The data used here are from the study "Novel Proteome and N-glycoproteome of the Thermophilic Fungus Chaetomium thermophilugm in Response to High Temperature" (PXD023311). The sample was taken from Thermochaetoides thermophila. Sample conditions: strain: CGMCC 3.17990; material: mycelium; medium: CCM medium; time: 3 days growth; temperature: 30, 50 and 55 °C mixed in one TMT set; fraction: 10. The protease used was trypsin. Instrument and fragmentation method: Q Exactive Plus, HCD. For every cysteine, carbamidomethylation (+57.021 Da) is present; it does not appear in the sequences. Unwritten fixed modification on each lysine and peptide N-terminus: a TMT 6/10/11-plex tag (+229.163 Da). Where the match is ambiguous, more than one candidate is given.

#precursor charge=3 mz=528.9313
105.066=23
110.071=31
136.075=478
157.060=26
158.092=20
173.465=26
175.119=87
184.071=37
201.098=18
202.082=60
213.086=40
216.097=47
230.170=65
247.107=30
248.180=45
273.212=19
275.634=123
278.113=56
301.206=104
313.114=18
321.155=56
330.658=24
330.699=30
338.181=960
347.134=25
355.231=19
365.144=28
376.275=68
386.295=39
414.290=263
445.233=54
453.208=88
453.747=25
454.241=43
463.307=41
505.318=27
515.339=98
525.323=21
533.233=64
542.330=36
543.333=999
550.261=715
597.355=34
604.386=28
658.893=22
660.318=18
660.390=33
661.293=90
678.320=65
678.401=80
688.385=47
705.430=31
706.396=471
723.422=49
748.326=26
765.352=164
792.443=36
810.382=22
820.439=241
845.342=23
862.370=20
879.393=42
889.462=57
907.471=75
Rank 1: ALEYNSQPDYR [very strong, 99%]
Mods: only the fixed ones | Molecular formula: C67[13C]4H106N17[15N]O23 | Monoisotopic mass: 1583.7783 Da | Precursor error: -3.9 ppm | Share of listed intensity explained: 88% | Backbone bonds with an ion: 10 of 10 | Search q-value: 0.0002 | Residues the ladder does not order: none
Fragment annotation:
105.066=23 [unassigned]
110.071=31 [unassigned]
136.075=478 [imm. Y]
157.060=26 [unassigned]
158.092=20 [y1-NH3]
173.465=26 [unassigned]
175.119=87 [y1]
184.071=37 [int. NS-H2O]
201.098=18 [unassigned]
202.082=60 [int. NS]
213.086=40 [int. PD]
216.097=47 [int. SQ]
230.170=65 [whole tag]
247.107=30 [unassigned]
248.180=45 [unassigned]
273.212=19 [a1]
275.634=123 [y4++]
278.113=56 [int. YN]
301.206=104 [b1]
313.114=18 [unassigned]
321.155=56 [y2-NH3]
330.658=24 [y5-H2O++]
330.699=30 [unassigned]
338.181=960 [y2]
347.134=25 [int. YNS-H2O]
355.231=19 [unassigned]
365.144=28 [int. YNS]
376.275=68 [unassigned]
386.295=39 [a2]
414.290=263 [b2]
445.233=54 [unassigned]
453.208=88 [y3]
453.747=25 [unassigned]
454.241=43 [unassigned]
463.307=41 [unassigned]
505.318=27 [unassigned]
515.339=98 [a3]
525.323=21 [b3-H2O]
533.233=64 [y4-NH3]
542.330=36 [unassigned]
543.333=999 [b3]
550.261=715 [y4]
597.355=34 [unassigned]
604.386=28 [unassigned]
658.893=22 [unassigned]
660.318=18 [unassigned]
660.390=33 [unassigned]
661.293=90 [y5-NH3]
678.320=65 [y5]
678.401=80 [a4]
688.385=47 [b4-H2O]
705.430=31 [unassigned]
706.396=471 [b4]
723.422=49 [unassigned]
748.326=26 [y6-NH3]
765.352=164 [y6]
792.443=36 [a5]
810.382=22 [unassigned]
820.439=241 [b5]
845.342=23 [unassigned]
862.370=20 [y7-NH3]
879.393=42 [y7]
889.462=57 [b6-H2O]
907.471=75 [b6]